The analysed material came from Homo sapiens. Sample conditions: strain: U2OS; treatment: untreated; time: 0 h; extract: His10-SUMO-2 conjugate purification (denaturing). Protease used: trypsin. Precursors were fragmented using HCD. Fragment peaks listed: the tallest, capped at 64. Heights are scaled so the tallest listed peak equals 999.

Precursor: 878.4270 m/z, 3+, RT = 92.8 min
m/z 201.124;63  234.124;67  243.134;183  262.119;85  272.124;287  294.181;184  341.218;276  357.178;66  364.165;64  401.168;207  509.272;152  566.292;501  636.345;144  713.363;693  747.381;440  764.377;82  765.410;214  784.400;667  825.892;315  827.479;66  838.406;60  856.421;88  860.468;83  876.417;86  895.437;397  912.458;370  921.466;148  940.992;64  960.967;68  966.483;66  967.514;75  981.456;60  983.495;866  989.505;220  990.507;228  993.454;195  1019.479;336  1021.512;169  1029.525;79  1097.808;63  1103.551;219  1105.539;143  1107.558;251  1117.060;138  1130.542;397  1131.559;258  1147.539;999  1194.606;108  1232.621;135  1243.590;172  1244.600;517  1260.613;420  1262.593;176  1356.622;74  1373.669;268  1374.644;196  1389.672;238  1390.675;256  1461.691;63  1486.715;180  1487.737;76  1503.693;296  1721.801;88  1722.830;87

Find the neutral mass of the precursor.
2632.259 Da. Working: subtract the proton mass 1.00728 from the m/z, then multiply by 3.

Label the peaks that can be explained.
ion	m/z
y2 +FK	294.18
y4 +SQ	509.27
y5 +G	566.29
y6 +F	713.36
y6^2	357.18
y7 +A	784.40
y8 +Q	912.46
y9 +A	983.50
y10 +F	1130.54
y11 +N	1244.60
y12 +E	1373.67
y13 +I	1486.72
y19^2	1117.06
b2 +[+43.0058]-DI	272.12
b3 +E	401.17
b7	856.42
b8 +Y	1019.48
b9 +Q	1147.54
b10 +I	1260.61
b11 +E	1389.67
b12 +N	1503.69
b13^2 +F	825.89
b14 +A	1721.80
b16^2 +QA	960.97
y8-NH3	895.44
y9-NH3	966.48
y12-NH3	1356.62
y17-H2O^2	981.46
b7-H2O	838.41
b10-NH3	1243.59
a10	1232.62
NF-CO internal	234.12
IE internal	243.13
NF internal	262.12
PRTTYQ internal	747.38
b11 iso1	1390.68

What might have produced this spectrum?
[+43.0058]-DIEPRTTYQIENFAQAFGSQFK
Confidence: 0.99

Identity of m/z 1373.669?
m/z 1373.669 = y12; the last 12 residues (ENFAQAFGSQFK), charge 1+.

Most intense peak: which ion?
m/z 1147.539 is identified as b9, representing the first 9 residues (DIEPRTTYQ), charge 1+.

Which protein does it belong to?
Zinc finger protein 281 (ZNF281, Q9Y2X9), residues 819 to 840.

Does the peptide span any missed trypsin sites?
1 in total, after R5.